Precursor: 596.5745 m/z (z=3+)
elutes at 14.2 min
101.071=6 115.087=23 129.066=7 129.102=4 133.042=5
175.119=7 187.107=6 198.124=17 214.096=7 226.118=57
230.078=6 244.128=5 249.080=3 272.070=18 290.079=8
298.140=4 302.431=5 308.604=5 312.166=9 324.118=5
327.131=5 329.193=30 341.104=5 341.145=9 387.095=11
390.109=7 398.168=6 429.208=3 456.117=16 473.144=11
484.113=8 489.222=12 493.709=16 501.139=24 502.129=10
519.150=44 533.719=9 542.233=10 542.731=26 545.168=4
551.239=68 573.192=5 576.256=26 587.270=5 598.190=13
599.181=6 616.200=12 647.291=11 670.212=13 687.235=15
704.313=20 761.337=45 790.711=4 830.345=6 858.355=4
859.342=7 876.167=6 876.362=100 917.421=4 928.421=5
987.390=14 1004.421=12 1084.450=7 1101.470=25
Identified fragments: y1 = 175.12, y3 = 329.19, y4 = 489.22, y5 = 576.26, y6 = 647.29, y7 = 704.31, y8 = 761.34, y9 = 876.36, y10 = 1004.42, y11 = 1101.47, y11 2+ = 551.24, b2 = 290.08, b4 = 519.15, b5 = 616.20, b6 = 687.24, y3-NH3 = 312.17, y9-H2O = 858.36, y9-NH3 = 859.34, y10-NH3 = 987.39, y10-H2O 2+ = 493.71, y11-NH3 = 1084.45, y11-H2O 2+ = 542.23, y11-NH3 2+ = 542.73, b2-H2O = 272.07, b3-H2O = 387.10, b4-H2O = 501.14, b4-NH3 = 502.13, b5-H2O = 598.19, b5-NH3 = 599.18, b6-NH3 = 670.21, internal-GA = 129.07, internal-PQ-CO = 198.12, internal-PQ = 226.12, internal-DN = 230.08, internal-DNP = 327.13, internal-PQN[Deamidated] = 341.15, internal-C[Carbamidomethyl]DN = 390.11, internal-DNPA = 398.17, immonium Q = 101.07, immonium C(cam) = 133.04
Possible peptides:
#1 EC[Carbamidomethyl]DNPAPQN[Deamidated]GGASC[Carbamidomethyl]PGR: 0.99
Modifications: carbamidomethylation on C2, deamidation on N9 and carbamidomethylation on C14; Chemical formula: C68H106N24O29S2; Calculated monoisotopic mass: 1786.6999 Da; Precursor mass error: +1.0 ppm; Bond coverage: 13 of 16; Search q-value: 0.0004; Source protein: Complement component C8 alpha chain (C8A, P07357); Order not fixed by the main ion series: E1-C2, D3-N4, P15-G16

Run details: The sample is from Homo sapiens. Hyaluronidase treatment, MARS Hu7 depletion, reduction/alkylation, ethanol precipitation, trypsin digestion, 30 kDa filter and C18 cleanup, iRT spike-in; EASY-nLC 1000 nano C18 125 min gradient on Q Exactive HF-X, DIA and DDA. Sample details: material: synovial fluid; clinical group: knee osteoarthritis. Proteins were digested with trypsin. Instrument = Q Exactive HF-X; fragmentation = HCD.